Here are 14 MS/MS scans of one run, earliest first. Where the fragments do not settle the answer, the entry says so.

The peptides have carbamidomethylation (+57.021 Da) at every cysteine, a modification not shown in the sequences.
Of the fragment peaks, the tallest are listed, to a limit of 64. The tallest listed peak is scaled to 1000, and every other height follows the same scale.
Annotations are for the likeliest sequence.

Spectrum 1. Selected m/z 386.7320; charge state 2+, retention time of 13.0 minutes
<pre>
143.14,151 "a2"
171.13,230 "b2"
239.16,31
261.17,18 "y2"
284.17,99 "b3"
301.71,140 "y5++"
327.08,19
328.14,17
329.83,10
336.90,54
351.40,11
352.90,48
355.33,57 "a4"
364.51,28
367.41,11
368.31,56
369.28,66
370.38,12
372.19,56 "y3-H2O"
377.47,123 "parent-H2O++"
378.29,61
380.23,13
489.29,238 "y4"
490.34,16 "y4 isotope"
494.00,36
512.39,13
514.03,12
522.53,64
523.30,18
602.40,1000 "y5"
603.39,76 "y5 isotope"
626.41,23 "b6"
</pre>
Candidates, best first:
1) AVIVENK	likely

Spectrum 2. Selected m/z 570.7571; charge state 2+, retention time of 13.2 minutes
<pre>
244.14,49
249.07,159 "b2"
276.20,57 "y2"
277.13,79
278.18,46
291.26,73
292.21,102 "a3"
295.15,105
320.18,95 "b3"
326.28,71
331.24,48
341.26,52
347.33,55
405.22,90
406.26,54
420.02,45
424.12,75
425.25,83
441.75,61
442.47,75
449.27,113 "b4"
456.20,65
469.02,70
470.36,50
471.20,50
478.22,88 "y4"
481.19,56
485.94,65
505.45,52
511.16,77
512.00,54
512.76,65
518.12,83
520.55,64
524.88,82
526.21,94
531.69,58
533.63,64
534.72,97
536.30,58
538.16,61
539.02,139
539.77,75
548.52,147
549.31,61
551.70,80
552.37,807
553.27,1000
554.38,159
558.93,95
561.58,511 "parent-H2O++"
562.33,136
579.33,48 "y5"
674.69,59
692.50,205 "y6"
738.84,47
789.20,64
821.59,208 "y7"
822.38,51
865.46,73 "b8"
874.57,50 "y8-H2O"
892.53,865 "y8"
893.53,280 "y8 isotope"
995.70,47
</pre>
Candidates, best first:
1) TM(ox)AELTSDEK	confident
Chemical formula: C45H77N11O21S; Cleavages seen: 6 of 9

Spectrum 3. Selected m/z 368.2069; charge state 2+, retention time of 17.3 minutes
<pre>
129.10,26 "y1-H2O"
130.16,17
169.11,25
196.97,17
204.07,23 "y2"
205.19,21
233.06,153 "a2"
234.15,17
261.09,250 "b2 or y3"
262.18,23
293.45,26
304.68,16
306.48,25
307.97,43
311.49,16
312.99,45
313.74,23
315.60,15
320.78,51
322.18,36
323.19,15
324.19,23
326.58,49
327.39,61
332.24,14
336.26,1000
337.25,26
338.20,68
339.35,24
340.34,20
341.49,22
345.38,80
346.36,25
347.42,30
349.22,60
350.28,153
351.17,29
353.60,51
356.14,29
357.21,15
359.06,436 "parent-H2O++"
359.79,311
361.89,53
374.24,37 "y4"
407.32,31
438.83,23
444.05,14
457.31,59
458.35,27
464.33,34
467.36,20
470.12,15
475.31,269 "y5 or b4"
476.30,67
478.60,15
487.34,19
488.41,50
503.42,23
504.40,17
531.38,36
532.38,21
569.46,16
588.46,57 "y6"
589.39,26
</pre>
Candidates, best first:
1) M(ox)LTIGGK	confident
Chemical formula: C31H58N8O10S; Cleavages seen: 3 of 6

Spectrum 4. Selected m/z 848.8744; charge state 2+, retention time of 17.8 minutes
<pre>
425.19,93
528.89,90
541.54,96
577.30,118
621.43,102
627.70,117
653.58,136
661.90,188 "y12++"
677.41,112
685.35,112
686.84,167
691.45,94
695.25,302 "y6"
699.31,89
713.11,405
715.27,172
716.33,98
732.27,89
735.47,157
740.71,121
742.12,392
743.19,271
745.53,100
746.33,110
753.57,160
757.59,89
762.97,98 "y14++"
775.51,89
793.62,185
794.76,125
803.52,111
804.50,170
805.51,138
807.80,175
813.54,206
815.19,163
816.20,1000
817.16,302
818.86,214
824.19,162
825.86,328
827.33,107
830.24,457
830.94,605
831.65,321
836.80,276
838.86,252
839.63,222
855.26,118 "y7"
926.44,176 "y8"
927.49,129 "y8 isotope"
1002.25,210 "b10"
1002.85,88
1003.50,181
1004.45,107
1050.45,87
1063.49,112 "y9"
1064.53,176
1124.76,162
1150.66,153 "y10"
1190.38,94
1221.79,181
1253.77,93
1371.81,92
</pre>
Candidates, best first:
1) TATTTASHACPFCSGK	confident
Chemical formula: C69H109N21O25S2; Cleavages seen: 7 of 15

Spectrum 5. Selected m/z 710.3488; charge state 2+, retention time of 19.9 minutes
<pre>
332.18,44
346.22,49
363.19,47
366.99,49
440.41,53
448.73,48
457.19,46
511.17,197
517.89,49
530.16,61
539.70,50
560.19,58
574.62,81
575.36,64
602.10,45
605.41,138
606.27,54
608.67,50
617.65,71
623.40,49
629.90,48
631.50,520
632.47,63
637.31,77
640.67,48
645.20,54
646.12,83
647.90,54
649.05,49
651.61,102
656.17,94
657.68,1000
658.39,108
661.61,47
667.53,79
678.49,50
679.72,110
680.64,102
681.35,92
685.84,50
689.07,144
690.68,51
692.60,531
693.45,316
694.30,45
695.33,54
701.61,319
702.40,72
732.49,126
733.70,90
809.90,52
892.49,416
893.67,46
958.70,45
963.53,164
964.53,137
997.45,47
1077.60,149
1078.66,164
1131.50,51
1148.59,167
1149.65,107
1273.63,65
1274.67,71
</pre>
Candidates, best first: no peptide assigned

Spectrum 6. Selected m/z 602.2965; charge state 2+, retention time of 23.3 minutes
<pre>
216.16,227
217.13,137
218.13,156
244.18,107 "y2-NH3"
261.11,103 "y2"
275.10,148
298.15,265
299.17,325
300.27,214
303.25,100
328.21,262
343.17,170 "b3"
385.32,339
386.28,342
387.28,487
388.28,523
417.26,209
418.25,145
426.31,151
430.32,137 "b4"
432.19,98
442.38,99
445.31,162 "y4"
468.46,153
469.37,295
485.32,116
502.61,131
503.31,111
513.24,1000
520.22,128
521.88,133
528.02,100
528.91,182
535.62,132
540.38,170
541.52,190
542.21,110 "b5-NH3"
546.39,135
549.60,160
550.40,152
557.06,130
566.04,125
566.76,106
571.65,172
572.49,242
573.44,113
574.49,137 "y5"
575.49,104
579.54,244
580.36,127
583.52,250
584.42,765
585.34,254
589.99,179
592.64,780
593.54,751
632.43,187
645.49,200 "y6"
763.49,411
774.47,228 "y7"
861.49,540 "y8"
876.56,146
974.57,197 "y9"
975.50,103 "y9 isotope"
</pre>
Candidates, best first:
1) NDLSEAEAINK	confident
Chemical formula: C49H82N14O21; Cleavages seen: 7 of 10

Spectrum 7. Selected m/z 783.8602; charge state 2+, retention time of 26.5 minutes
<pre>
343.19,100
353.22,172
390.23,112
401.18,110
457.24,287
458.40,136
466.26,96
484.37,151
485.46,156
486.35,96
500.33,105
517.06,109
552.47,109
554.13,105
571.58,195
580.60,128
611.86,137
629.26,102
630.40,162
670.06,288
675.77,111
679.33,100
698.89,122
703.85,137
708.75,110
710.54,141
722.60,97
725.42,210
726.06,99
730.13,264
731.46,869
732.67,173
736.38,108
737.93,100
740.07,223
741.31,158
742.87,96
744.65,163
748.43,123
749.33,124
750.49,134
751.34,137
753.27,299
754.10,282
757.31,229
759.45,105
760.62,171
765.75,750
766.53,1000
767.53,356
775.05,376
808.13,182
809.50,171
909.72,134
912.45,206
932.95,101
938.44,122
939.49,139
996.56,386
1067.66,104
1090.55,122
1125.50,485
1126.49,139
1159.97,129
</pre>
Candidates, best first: no confident match

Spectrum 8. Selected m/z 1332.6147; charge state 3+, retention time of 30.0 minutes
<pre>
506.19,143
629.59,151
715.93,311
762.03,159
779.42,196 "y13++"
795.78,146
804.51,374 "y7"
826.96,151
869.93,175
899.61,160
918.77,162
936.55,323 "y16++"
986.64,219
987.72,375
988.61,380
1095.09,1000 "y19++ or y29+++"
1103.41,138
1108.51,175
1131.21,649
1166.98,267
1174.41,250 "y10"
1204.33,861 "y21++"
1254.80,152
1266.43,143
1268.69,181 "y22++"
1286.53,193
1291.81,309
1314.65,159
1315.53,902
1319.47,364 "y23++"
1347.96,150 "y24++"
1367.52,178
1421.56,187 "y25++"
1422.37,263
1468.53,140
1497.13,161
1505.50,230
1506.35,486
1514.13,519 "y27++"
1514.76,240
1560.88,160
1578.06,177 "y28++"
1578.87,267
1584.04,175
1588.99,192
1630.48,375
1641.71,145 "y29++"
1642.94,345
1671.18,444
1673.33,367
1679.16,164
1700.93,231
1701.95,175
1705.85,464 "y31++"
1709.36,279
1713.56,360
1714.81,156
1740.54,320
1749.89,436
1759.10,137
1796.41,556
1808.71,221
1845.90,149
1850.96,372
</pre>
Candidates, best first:
1) QNQQSAGQQGQFGTEFASETDAQQVRQQNQSAEQNK	probable
Chemical formula: C161H251N55O65; Cleavages seen: 13 of 35

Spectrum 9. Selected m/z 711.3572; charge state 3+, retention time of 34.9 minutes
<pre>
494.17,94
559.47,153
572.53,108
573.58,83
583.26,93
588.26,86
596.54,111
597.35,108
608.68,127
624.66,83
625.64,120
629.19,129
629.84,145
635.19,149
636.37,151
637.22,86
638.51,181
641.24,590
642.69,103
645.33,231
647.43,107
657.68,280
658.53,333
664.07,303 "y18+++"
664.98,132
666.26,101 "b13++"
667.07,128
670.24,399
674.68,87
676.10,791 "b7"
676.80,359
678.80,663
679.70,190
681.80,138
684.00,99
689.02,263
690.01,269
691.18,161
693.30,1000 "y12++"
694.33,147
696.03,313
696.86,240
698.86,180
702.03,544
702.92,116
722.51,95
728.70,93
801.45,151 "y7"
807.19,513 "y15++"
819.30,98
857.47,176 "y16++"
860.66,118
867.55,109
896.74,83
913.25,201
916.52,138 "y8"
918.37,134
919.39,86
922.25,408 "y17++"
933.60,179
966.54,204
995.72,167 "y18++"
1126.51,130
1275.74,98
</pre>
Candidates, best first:
1) AAM(ox)ETGVARITVDPEEVAEK	probable
Chemical formula: C89H150N24O34S; Cleavages seen: 8 of 19

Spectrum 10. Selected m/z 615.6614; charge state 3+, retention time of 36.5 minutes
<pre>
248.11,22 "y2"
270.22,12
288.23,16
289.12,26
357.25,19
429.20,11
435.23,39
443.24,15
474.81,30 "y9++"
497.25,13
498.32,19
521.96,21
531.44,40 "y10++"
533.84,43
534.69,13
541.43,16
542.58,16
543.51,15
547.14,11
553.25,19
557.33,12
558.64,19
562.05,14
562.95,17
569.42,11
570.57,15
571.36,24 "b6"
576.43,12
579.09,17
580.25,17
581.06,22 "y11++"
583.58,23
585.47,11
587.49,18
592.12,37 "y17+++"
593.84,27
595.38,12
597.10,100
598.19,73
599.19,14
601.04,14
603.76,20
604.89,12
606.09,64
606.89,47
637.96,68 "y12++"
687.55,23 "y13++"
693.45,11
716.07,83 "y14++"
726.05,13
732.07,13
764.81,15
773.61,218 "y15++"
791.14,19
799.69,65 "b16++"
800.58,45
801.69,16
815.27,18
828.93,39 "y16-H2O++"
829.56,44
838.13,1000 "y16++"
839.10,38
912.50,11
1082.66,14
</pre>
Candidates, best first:
1) AVEDGVNVIGLTRGTDTK	confident
Chemical formula: C77H133N23O29; Cleavages seen: 10 of 17

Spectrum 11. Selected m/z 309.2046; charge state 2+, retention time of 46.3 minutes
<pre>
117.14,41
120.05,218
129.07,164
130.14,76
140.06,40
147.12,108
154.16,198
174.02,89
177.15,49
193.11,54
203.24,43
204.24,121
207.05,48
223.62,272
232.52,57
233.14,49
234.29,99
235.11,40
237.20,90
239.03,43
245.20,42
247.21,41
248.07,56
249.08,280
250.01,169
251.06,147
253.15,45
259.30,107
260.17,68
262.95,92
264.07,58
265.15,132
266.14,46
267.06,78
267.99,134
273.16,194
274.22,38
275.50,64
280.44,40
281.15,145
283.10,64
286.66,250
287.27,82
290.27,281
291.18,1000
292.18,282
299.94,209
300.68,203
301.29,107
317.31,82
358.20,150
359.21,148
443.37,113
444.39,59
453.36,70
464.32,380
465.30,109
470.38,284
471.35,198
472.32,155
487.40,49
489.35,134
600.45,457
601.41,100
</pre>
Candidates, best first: unknown

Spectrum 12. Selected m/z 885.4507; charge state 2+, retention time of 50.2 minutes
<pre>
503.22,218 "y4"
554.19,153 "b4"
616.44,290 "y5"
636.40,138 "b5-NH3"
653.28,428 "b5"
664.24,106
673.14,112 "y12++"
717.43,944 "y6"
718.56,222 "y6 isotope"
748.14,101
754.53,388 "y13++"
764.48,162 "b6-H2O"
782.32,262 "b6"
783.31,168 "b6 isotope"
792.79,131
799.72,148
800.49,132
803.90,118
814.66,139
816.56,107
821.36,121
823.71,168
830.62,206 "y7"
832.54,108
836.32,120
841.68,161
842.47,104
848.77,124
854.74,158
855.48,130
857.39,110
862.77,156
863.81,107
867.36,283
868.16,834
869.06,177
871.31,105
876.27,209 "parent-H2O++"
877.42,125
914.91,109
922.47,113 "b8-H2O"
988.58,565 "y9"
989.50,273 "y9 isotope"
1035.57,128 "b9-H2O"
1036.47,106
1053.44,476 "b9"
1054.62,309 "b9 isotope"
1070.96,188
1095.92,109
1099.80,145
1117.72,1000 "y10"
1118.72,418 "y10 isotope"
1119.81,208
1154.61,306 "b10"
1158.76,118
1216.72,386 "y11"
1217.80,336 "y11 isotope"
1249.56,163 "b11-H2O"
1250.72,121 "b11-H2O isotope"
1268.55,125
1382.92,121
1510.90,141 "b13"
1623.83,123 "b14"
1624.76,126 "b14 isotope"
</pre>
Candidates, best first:
1) DFYQVETGITLNEIK	confident
Chemical formula: C80H124N18O27; Cleavages seen: 11 of 14

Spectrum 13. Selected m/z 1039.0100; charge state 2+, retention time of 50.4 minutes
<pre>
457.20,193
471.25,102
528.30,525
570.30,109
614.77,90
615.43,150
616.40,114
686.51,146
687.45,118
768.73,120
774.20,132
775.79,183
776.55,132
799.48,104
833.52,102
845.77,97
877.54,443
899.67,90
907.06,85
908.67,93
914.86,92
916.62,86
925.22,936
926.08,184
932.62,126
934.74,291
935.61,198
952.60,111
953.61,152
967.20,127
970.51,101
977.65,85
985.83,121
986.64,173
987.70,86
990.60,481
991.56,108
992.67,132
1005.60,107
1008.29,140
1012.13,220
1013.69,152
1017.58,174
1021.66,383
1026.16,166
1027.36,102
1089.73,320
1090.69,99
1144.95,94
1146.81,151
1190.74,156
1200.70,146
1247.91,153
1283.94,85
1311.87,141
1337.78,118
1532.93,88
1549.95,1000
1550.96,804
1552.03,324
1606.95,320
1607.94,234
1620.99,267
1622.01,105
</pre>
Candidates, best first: no reliable match

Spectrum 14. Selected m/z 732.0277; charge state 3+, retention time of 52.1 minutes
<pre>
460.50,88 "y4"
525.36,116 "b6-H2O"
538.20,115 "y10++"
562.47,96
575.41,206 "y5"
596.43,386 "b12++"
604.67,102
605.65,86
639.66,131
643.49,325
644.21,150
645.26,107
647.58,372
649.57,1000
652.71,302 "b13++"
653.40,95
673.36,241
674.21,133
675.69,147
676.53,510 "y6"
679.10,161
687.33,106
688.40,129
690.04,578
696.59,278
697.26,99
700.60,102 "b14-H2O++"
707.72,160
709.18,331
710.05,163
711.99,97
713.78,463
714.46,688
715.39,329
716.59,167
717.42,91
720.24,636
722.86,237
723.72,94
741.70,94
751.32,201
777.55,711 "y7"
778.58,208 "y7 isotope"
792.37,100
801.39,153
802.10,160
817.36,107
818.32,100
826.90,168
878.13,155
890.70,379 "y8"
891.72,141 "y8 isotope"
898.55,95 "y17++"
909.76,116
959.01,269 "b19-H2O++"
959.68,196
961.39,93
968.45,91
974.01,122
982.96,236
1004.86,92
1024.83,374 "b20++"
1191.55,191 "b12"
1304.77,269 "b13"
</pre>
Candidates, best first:
1) ETPAGSGDFEEAILTTDTVIK	confident
Chemical formula: C95H152N22O37; Cleavages seen: 9 of 20

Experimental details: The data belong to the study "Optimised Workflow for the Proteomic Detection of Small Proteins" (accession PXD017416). Sample source (organism): Bacillus subtilis subsp. subtilis str. 168. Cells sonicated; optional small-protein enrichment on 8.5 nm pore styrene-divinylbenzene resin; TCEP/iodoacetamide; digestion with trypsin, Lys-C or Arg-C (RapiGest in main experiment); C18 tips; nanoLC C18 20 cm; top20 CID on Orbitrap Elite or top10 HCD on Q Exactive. Sample details: strain: 168 trp+; material: cells (intracellular proteins); extract: Lys-C digest; method: LTQ Orbitrap Elite, CID. For digestion, trypsin was used. Fragmentation mode: CID. Fragments were measured at unit resolution, so match them within 0.5 m/z.